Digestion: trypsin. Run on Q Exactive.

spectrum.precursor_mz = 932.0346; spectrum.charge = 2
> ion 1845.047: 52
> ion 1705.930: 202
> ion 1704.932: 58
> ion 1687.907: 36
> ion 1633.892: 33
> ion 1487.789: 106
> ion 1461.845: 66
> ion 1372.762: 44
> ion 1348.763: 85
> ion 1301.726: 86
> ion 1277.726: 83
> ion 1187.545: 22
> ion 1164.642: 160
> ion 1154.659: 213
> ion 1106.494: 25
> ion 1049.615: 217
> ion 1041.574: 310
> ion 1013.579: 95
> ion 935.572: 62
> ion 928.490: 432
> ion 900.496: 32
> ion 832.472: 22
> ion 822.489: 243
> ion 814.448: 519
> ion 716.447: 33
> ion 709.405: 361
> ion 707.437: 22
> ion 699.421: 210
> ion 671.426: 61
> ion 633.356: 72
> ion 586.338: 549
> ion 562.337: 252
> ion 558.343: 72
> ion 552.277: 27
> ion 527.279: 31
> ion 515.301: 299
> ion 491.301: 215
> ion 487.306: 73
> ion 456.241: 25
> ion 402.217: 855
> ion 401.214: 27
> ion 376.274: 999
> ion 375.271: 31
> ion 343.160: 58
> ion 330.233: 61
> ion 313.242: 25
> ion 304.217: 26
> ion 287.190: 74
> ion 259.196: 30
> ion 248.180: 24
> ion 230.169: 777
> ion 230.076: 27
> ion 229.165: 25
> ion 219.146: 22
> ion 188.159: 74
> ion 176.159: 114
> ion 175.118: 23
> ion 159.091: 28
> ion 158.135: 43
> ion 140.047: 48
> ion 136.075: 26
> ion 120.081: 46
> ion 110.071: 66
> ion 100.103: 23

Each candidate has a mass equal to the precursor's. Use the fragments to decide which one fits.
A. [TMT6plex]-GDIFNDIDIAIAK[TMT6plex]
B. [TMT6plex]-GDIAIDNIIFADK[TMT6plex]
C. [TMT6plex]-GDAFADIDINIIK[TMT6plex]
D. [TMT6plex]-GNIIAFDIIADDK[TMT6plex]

B, namely [TMT6plex]-GDIAIDNIIFADK[TMT6plex].

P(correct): 0.99
Peak annotations:
F immonium: 120.081
internal-DN: 230.076
whole tag: 230.169
a1: 259.196
b1: 287.190
internal-IDN: 343.160
y1: 376.274
b2: 402.217
internal-IDNI: 456.241
a3: 487.306
y2: 491.301
b3: 515.301
a4: 558.343
y3: 562.337
b4: 586.338
a5: 671.426
b5: 699.421
y4: 709.405
b6: 814.448
y5: 822.489
a7: 900.496
b7: 928.490
y6: 935.572
a8: 1013.579
b8: 1041.574
y7: 1049.615
b9: 1154.659
y8: 1164.642
y9: 1277.726
b10: 1301.726
y10: 1348.763
b11: 1372.762
y11: 1461.845
b12: 1487.789